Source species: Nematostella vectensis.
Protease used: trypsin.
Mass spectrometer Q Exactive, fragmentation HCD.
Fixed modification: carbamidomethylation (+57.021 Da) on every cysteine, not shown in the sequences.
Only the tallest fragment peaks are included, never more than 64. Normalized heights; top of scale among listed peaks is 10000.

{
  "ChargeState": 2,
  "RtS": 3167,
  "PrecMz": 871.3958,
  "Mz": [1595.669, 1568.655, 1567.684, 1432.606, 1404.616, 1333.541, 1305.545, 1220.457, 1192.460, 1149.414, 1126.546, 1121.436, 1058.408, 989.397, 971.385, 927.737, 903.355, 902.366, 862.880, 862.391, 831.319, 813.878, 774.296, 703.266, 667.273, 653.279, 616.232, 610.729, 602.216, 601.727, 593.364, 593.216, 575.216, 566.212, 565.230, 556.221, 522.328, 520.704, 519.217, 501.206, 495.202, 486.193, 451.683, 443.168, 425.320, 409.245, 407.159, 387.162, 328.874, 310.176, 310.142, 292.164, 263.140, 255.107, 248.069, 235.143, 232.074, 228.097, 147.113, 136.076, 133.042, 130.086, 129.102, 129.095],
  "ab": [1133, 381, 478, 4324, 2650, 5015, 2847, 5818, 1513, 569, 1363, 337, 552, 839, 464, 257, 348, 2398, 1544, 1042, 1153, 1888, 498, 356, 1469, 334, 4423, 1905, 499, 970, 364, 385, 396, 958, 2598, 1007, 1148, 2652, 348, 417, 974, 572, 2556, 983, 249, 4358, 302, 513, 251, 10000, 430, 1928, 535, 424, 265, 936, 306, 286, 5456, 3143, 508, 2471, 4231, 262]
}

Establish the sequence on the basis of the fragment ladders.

Precursor record: m/z 871.3958 | charge 2+ | neutral mass 1740.777 Da.

The y ladder begins at 19.018 (water plus a proton) and is read from the C-terminus:
y1 147.113: +128.095 = K
y2 310.176: +163.063 = Y
y3 409.245: +99.069 = V
y4 522.328: +113.083 = L/I
y5 593.364: +71.036 = A
y? 1126.546: +533.182 = an unread stretch
Spacing between the final y ion and MH+: 615.24 = an unread stretch

Reading from the N-terminal end, the b series starts at a proton (1.007):
b? 387.162: +386.155 = an unread stretch
b? 501.206: +114.044 = N
b? 616.232: +115.026 = D
b? 703.266: +87.034 = S
b? 774.296: +71.030 = A
b? 831.319: +57.023 = G
b? 902.366: +71.047 = A
b? 989.397: +87.031 = S
b? 1149.414: +160.017 = C(+57.02)
b? 1220.457: +71.043 = A
b? 1333.541: +113.084 = L/I
b? 1432.606: +99.065 = V
b? 1595.669: +163.063 = Y
Gap between the last b ion and the whole peptide (MH+, less water): 128.10 = K

Reading, N- to C-terminus: <386.155>NDSAGASCALVYK (unresolved stretches are given as masses). Any L could be I.

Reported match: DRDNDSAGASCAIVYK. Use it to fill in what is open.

The gap of 386.155 is DRD, calculated 386.155.
Its calculated mass is 1740.774 Da, and the precursor gives 1740.777.

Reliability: high
Fragment assignments:
* 310.176 = y(2)
* 1220.457 = b(12)
* 147.113 = y(1)
* 1333.541 = b(13)
* 616.232 = b(5)
* 409.245 = y(3)
* 1432.606 = b(14)
* 129.102 = y(1)-H2O
* 136.076 = Y immonium
* 1305.545 = a(13)
* 1404.616 = a(14)
* 451.683 = b(9)++
* 130.086 = y(1)-NH3
* 902.366 = b(9)
* 292.164 = y(2)-H2O
* 610.729 = b(12)++
* 813.878 = y(15)++
* 862.880 = precursor-NH3++
* 1192.460 = a(12)
* 667.273 = b(13)++
* 1126.546 = y(11)
* 831.319 = b(8)
* 522.328 = y(4)
* 1595.669 = b(15)
* 862.391 = precursor-H2O++
* 443.168 = b(9)-NH3++
* 495.202 = b(10)++
* 601.727 = b(12)-H2O++
* 566.212 = b(11)-H2O++
* 235.143 = int(VY-CO)
* 989.397 = b(10)
* 486.193 = b(10)-H2O++
* 1149.414 = b(11)
* 263.140 = int(VY)
* 387.162 = b(3)
* 133.042 = C(cam) immonium
* 602.216 = b(12)-NH3++
* 774.296 = b(7)
* 1567.684 = a(15)
* 971.385 = b(10)-H2O
* 255.107 = b(2)-NH3
* 501.206 = b(4)
* 575.216 = b(11)++
* 593.364 = y(5)
* 703.266 = b(6)
* 232.074 = int(CA)
* 407.159 = b(8)-H2O++
* 248.069 = int(SC)